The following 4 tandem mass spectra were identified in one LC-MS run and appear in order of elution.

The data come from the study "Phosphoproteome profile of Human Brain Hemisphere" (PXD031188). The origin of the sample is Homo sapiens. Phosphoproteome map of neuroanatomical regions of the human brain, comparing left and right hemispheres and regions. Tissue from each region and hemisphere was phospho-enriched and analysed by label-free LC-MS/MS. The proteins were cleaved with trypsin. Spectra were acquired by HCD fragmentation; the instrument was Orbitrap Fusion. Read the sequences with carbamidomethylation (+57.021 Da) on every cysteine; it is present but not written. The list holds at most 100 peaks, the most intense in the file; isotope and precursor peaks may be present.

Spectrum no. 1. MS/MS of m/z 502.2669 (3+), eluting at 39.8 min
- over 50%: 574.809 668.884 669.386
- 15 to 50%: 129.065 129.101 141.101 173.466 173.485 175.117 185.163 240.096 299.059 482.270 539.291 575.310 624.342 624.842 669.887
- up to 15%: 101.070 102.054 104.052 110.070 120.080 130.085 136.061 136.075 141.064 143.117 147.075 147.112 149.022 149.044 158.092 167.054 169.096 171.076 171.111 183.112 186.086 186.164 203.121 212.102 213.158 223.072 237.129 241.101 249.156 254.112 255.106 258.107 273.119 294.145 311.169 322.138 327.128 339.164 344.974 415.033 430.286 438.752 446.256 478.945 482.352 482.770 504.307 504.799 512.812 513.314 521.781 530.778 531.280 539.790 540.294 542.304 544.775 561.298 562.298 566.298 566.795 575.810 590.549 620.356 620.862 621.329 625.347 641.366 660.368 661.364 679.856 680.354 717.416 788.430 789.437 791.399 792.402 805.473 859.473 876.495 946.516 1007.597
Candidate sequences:
1. EQVANSAFVERVR, very strong
Matched intensity: 39%
Bond coverage: 7 of 12
Order not shown by the fragments: E1-Q2, A7-E10, R11-V12
Fragment ions: 175.117 is y1; 430.286 is y3; 876.495 is y7; 438.752 is y7²⁺; 482.270 is y8²⁺; 539.291 is y9²⁺; 574.809 is y10²⁺; 624.342 is y11²⁺; 258.107 is b2; 158.092 is y1-NH3; 542.304 is y4-NH3; 641.366 is y5-NH3; 788.430 is y6-NH3; 859.473 is y7-NH3; 530.778 is y9-NH3²⁺; 566.298 is y10-NH3²⁺; 679.856 is y12-NH3²⁺; 240.096 is b2-H2O; 339.164 is b3-H2O; 102.054 is a1; 255.106 is internal-ANS-H2O; 273.119 is internal-ANS; 101.070 is imm(Q); 120.080 is imm(F); 241.101 is b2-H2O+i; 482.770 is y8²⁺+i; 531.280 is y9-NH3²⁺+i; 539.790 is y9²⁺+i; 540.294 is y9²⁺+2i; 566.795 is y10-NH3²⁺+i; 575.310 is y10²⁺+i; 575.810 is y10²⁺+2i; 624.842 is y11²⁺+i; 625.347 is y11²⁺+2i; 680.354 is y12-NH3²⁺+i; 789.437 is y6-NH3+i

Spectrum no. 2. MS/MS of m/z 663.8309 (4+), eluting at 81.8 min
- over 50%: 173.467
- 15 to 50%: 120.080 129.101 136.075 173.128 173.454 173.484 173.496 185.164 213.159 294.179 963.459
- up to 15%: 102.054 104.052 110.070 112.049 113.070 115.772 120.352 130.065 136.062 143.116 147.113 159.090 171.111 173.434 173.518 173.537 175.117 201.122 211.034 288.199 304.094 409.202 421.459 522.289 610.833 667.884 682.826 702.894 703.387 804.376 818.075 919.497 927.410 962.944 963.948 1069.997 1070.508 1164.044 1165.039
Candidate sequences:
1. IVIGMDVAASEFYRDGKYDLDFK, strong
Matched intensity: 34%
Bond coverage: 8 of 22
Order not shown by the fragments: I1-V2, G4-M5, D6-V7, A8-D19
Fragment ions: 147.113 is y1; 294.179 is y2; 409.202 is y3; 522.289 is y4; 962.944 is y16²⁺; 1069.997 is y18²⁺; 1164.044 is y20²⁺; 213.159 is b2; 129.101 is y1-H2O; 185.164 is a2; 304.094 is internal-GMD; 102.054 is imm(E); 104.052 is imm(M); 120.080 is imm(F); 136.075 is imm(Y); 1070.508 is y18²⁺+i

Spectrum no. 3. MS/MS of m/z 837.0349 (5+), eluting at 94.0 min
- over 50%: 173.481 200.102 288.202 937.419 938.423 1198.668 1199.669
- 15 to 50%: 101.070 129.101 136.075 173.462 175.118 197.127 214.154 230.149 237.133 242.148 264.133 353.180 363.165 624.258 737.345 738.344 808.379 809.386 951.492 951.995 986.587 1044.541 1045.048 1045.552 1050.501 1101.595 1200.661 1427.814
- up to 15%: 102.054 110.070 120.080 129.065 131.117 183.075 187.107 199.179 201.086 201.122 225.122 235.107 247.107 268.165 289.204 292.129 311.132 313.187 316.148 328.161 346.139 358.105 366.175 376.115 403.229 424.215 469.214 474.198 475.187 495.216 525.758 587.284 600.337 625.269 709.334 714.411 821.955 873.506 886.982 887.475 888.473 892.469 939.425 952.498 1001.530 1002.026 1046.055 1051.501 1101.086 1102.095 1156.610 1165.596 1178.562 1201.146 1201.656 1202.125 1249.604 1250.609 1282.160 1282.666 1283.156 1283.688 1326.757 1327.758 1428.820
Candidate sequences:
1. VHEEEIAELQAQIQYAQISVEMDVTKPDLSAALKDIR, very strong
Matched intensity: 75%
Bond coverage: 23 of 36
Order not shown by the fragments: V1-H2, Q12-Q14, Y15-Q17, S19-V20, M22-V24, P27-D28, S30-K34
Fragment ions: 175.118 is y1; 288.202 is y2; 403.229 is y3; 873.506 is y8; 986.587 is y9; 1198.668 is y11; 1326.757 is y12; 1427.814 is y13; 714.411 is y13²⁺; 886.982 is y16²⁺; 951.492 is y17²⁺; 1044.541 is y19²⁺; 1101.086 is y20²⁺; 1282.160 is y23²⁺; 237.133 is b2; 366.175 is b3; 495.216 is b4; 624.258 is b5; 737.345 is b6; 808.379 is b7; 937.419 is b8; 469.214 is b8²⁺; 1050.501 is b9; 525.758 is b9²⁺; 1178.562 is b10; 1249.604 is b11; 1156.610 is y21-NH3²⁺; 183.075 is internal-AE-H2O; 187.107 is internal-SV; 200.102 is internal-QA; 201.086 is internal-AE; 201.122 is internal-IS; 214.154 is internal-LQ-CO; 230.149 is internal-TK; 235.107 is internal-YA; 242.148 is internal-LQ; 264.133 is internal-QY-CO; 292.129 is internal-QY; 313.187 is internal-LQA; 316.148 is internal-SVE; 328.161 is internal-QAQ; 346.139 is internal-MDV; 358.105 is internal-EMD-H2O; 363.165 is internal-QYA; 376.115 is internal-EMD; 101.070 is imm(Q); 102.054 is imm(E); 110.070 is imm(H); 136.075 is imm(Y); 289.204 is y2+i; 738.344 is b6+i; 809.386 is b7+i; 938.423 is b8+i; 939.425 is b8+2i; 951.995 is y17²⁺+i; 952.498 is y17²⁺+2i; 1045.048 is y19²⁺+i; 1045.552 is y19²⁺+2i; 1046.055 is y19²⁺+3i; 1051.501 is b9+i; 1101.595 is y20²⁺+i; 1102.095 is y20²⁺+2i; 1199.669 is y11+i; 1250.609 is b11+i; 1282.666 is y23²⁺+i; 1327.758 is y12+i; 1428.820 is y13+i

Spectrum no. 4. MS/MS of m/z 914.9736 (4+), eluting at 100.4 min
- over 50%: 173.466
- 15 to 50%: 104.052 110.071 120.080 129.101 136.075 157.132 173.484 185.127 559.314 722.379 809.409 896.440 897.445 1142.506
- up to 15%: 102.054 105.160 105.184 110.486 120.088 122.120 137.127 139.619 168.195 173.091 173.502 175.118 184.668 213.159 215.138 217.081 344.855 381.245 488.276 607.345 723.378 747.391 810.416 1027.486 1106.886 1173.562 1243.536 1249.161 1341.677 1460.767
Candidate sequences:
1. LALTTAEFLAYQCEKHVLVILTDMSSYAEALR, strong
Matched intensity: 58%
Bond coverage: 9 of 31
Order not shown by the fragments: L1-A2, L3-T22, E29-L31
Fragment ions: 175.118 is y1; 488.276 is y4; 559.314 is y5; 722.379 is y6; 809.409 is y7; 896.440 is y8; 1027.486 is y9; 1142.506 is y10; 185.127 is b2; 381.245 is b4-H2O; 1249.161 is b22-H2O²⁺; 157.132 is a2; 173.091 is internal-TA; 213.159 is internal-VL; 215.138 is internal-LT; 217.081 is internal-TD; 102.054 is imm(E); 104.052 is imm(M); 110.071 is imm(H); 120.080 is imm(F); 136.075 is imm(Y); 723.378 is y6+i; 810.416 is y7+i; 897.445 is y8+i